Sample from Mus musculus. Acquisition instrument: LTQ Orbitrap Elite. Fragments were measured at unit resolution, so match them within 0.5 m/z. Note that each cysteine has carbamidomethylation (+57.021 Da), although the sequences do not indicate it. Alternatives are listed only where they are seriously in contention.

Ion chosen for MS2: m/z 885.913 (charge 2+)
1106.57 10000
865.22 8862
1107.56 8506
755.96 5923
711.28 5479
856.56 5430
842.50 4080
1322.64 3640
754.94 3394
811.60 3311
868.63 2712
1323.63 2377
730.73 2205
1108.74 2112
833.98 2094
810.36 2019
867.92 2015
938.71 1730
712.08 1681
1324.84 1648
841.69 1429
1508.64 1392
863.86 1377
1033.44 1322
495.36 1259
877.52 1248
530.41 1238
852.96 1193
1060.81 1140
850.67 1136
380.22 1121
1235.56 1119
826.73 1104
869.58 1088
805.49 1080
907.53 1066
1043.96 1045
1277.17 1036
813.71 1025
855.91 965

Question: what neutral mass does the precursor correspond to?
1769.811 Da = 2 × (m/z − 1.00728).

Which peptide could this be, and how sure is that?
YVSVSEPAKVSECCR (0.99)

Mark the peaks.
495.36 -> y3, 711.28 -> y5, 754.94 -> y13++, 805.49 -> a8, 810.36 -> y6, 1106.57 -> y9, 1107.56 -> y9 isotope, 1235.56 -> y10, 1322.64 -> y11, 1323.63 -> y11 isotope, 1508.64 -> y13